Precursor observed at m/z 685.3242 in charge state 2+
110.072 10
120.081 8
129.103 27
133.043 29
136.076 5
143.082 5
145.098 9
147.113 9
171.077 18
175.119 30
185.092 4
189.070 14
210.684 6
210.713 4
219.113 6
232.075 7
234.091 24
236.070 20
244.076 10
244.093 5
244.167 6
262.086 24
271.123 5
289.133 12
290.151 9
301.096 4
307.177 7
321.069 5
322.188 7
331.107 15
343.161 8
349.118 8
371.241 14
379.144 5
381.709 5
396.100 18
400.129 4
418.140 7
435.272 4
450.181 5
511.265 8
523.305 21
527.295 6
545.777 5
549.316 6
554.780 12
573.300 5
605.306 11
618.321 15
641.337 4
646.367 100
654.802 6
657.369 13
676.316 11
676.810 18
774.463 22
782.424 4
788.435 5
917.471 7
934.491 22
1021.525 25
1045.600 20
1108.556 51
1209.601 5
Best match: C(+57.02)TSSC(+57.02)KPNLFR (near certain)
PTMs: carbamidomethylation on C1 and carbamidomethylation on C5 | Chemical formula: C56H92N18O18S2 | Theoretical neutral mass: 1368.6278 Da | Precursor error: +4.4 ppm | Observed mass: 1368.634 Da | Order not shown by the fragments: none
Interpreted peaks: 120.081 = imm F; 133.043 = a1; 175.119 = y1; 234.091 = a2; 244.076 = b2-H2O; 262.086 = b2; 289.133 = internal-C(+57.02)K; 322.188 = y2; 331.107 = b3-H2O; 349.118 = b3; 418.140 = b4-H2O; 435.272 = y3; 511.265 = y8++; 545.777 = y9-H2O++; 549.316 = y4; 554.780 = y9++; 605.306 = y10++; 646.367 = y5; 676.316 = prec-H2O++; 676.810 = prec-NH3++; 774.463 = y6; 917.471 = y7-NH3; 934.491 = y7; 1021.525 = y8; 1108.556 = y9; 1209.601 = y10

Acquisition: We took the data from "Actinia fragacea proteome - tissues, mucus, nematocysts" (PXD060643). The origin of the sample is Actinia fragacea. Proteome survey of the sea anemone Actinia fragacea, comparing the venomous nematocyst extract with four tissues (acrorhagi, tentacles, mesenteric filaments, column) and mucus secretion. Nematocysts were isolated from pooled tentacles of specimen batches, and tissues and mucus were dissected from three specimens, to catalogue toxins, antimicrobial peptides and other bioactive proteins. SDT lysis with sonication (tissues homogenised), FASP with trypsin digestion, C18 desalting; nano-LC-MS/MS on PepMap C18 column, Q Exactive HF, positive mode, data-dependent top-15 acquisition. Conditions of this sample: extract: SDT buffer protein extract, trypsin digest. Peptides were generated by digestion with trypsin. Instrument: Q Exactive HF, HCD.